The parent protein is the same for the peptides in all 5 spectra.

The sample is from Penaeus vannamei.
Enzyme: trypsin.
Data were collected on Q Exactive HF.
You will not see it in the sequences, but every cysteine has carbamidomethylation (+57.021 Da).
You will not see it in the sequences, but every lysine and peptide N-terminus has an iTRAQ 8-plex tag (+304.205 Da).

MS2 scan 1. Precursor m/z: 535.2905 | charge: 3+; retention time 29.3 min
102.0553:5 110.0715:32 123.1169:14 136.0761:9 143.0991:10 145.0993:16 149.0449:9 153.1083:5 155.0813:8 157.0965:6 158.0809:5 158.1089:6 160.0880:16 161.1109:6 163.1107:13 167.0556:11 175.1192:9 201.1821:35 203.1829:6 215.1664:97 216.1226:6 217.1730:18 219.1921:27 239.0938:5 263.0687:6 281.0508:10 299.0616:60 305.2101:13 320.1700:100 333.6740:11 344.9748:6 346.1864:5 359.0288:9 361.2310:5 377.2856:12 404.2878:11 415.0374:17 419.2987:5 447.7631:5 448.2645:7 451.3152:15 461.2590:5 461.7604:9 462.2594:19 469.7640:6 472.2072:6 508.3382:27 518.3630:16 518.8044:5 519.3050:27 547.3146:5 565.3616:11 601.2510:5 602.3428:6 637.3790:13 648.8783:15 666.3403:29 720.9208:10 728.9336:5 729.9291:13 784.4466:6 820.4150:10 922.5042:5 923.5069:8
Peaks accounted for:
m/z 451.3152: y1 +K
m/z 508.3382: y2 +G
m/z 637.3790: y3 +E
m/z 784.4466: y4 +F
m/z 469.7640: y6^2 +PG
m/z 519.3050: b2 +VD
m/z 666.3403: b3 +M[Oxidation]
m/z 820.4150: b5 +PG
m/z 602.3428: b3-CH4SO
m/z 102.0553: immonium E
m/z 305.2101: whole tag
Top candidate: VDM[Oxidation]PGFEGK [high]

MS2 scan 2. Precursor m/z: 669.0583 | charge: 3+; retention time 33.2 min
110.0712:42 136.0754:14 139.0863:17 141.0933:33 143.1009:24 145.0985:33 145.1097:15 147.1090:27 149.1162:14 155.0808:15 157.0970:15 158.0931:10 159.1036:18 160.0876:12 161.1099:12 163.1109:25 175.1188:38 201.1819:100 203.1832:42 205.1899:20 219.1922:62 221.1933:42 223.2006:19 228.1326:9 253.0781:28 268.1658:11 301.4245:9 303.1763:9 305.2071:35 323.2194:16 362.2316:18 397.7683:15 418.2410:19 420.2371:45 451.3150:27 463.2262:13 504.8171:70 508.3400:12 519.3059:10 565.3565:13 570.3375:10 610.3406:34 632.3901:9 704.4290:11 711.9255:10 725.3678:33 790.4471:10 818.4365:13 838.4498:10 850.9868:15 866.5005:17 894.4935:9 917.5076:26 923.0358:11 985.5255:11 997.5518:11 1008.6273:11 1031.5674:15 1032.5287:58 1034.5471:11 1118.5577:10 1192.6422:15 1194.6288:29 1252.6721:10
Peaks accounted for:
m/z 451.3150: y1 +K
m/z 508.3400: y2 +G
m/z 565.3565: y3 +G
m/z 866.5005: y6 +PGF
m/z 997.5518: y7 +M
m/z 362.2316: b1 +G
m/z 397.7683: b2^2 +K
m/z 1008.6273: b4 +VD
m/z 504.8171: b4^2
m/z 570.3375: b5^2 +M
m/z 1194.6288: y9-NH3
m/z 610.3406: b6-NH3^2
Top candidate: GKVDMPGFGGK [high]

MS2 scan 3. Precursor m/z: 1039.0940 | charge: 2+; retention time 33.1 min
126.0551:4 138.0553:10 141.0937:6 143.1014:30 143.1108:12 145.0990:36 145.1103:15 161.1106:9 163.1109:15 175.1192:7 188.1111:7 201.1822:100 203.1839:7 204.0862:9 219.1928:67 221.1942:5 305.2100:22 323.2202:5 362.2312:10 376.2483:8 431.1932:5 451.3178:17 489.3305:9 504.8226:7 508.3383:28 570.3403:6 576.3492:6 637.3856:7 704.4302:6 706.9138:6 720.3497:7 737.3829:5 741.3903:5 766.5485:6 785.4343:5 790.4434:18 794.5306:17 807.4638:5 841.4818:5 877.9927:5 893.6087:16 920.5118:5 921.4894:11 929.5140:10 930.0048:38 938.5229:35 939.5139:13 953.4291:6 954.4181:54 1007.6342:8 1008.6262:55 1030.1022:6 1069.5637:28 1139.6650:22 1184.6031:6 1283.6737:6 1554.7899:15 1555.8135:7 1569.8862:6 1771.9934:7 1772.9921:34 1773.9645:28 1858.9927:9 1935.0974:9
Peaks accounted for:
m/z 451.3178: y1 +K
m/z 508.3383: y2 +G
m/z 637.3856: y3 +E
m/z 841.4818: y5 +GF
m/z 938.5229: y6 +P
m/z 1069.5637: y7 +M
m/z 1184.6031: y8 +D
m/z 1283.6737: y9 +V
m/z 362.2312: b1 +G
m/z 794.5306: b2 +K
m/z 893.6087: b3 +V
m/z 1008.6262: b4 +D
m/z 1139.6650: b5 +M
m/z 570.3403: b5^2
m/z 1569.8862: b9
m/z 785.4343: b9^2
m/z 920.5118: y6-H2O
m/z 921.4894: y6-NH3
m/z 766.5485: a2
m/z 1030.1022: precursor-H2O^2
m/z 431.1932: internal-PGFE
Top candidate: GKVDMPGFEGK [high]

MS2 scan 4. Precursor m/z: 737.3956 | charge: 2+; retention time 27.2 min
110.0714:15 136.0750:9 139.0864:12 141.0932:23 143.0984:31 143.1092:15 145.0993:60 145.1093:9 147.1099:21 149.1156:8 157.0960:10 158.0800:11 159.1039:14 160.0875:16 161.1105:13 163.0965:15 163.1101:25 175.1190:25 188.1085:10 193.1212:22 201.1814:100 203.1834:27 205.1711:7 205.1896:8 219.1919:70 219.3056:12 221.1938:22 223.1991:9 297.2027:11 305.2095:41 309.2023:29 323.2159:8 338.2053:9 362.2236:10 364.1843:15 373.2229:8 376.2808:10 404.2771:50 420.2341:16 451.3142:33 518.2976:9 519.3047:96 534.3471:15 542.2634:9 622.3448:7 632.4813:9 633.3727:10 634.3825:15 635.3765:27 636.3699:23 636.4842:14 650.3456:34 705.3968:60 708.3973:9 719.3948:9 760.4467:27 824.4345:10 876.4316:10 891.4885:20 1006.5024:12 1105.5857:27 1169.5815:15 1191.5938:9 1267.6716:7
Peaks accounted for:
m/z 451.3142: y1 +K
m/z 824.4345: y4 +PEM[Oxidation]
m/z 404.2771: b1 +V
m/z 519.3047: b2 +D
m/z 650.3456: b3 +M
m/z 876.4316: b5 +PE
m/z 534.3471: y2-CH4SO
m/z 760.4467: y4-CH4SO
m/z 891.4885: y5-CH4SO
m/z 1006.5024: y6-CH4SO
m/z 376.2808: a1
m/z 622.3448: a3
m/z 705.3968: precursor-CH4SO^2
m/z 305.2095: whole tag
Top candidate: VDMPEM[Oxidation]K [fairly high]

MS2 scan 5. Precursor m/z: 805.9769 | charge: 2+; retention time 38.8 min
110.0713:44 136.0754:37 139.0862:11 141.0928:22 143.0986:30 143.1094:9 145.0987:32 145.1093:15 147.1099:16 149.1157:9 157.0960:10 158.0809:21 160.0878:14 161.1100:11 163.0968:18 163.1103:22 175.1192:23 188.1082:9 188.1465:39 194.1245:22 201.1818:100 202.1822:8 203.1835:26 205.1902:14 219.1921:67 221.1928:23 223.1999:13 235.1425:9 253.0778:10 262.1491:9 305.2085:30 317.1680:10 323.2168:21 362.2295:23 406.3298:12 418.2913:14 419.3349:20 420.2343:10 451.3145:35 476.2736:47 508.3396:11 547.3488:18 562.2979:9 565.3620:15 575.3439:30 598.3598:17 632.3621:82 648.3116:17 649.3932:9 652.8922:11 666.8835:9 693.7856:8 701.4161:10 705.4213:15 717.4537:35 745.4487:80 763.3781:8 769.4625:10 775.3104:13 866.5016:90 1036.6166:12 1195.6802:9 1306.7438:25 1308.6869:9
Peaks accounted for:
m/z 451.3145: y1 +K
m/z 508.3396: y2 +G
m/z 565.3620: y3 +G
m/z 769.4625: y5 +GF
m/z 866.5016: y6 +P
m/z 1036.6166: y8 +GI
m/z 362.2295: b1 +G
m/z 476.2736: b2 +N
m/z 575.3439: b3 +V
m/z 632.3621: b4 +G
m/z 745.4487: b5 +I
m/z 547.3488: a3
m/z 717.4537: a5
Top candidate: GNVGIPGFGGK [high]

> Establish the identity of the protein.
Uncharacterized protein (C7M84_008331, A0A3R7QAY8).

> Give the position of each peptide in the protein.
GKVDMPGFGGK (3-13), VDMPEMK (14-20), GNVGIPGFGGK (30-40), GKVDMPGFEGK (48-58), VDMPGFEGK (50-58).

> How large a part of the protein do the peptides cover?
Sequence coverage: 40/153 residues, 26%.